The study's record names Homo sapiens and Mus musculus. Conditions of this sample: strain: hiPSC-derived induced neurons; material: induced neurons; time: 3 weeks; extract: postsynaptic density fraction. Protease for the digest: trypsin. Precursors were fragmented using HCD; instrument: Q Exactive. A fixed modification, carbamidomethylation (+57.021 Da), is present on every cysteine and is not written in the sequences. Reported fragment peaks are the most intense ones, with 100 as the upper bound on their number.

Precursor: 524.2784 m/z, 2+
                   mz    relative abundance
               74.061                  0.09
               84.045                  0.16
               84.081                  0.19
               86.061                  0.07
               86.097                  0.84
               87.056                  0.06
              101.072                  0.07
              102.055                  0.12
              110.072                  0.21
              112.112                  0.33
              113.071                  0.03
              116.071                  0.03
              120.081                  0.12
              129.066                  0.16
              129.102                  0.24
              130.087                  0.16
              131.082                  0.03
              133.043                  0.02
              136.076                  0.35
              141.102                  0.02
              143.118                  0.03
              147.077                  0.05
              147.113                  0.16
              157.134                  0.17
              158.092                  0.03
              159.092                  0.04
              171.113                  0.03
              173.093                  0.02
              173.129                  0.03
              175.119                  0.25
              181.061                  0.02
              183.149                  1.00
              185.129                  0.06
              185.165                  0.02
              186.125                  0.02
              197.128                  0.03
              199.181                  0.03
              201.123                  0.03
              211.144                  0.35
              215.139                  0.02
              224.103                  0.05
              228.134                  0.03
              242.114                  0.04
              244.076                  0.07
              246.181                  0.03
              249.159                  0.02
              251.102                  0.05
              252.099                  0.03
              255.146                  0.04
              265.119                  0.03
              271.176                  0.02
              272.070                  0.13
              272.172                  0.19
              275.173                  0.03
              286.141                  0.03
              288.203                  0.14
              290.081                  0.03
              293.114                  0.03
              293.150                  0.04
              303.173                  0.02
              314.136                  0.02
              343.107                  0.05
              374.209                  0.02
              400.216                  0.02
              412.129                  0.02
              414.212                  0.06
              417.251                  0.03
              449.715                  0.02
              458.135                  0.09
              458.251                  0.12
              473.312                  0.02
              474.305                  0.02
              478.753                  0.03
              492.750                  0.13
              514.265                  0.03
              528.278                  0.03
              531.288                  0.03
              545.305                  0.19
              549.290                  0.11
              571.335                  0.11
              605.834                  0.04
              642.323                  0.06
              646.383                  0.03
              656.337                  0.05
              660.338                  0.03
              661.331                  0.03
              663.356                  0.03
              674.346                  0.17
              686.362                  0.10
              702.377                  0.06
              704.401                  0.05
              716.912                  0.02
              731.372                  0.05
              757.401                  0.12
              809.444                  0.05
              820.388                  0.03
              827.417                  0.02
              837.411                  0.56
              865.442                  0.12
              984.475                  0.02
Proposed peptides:
1) [Delta:H(2)C(2)]-ALYEQEIR	85%
Calculated mass: 1046.5397 Da
Intensity explained: 47%
Bond coverage: 5 of 7
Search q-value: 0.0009
Explained peaks: imm E-H2O = 84.045, imm L/I = 86.097, imm Q = 101.072, imm E = 102.055, imm Y = 136.076, y1-NH3 = 158.092, y1 = 175.119, a2 = 183.149, b2 = 211.144, int YE-CO = 265.119, y2-NH3 = 271.176, y2 = 288.203, int YE = 293.114, b3 = 374.209, y3-NH3 = 400.216, y4-NH3 = 528.278, y4 = 545.305, y5-H2O = 656.337, y5 = 674.346, y6-NH3 = 820.388, y6 = 837.411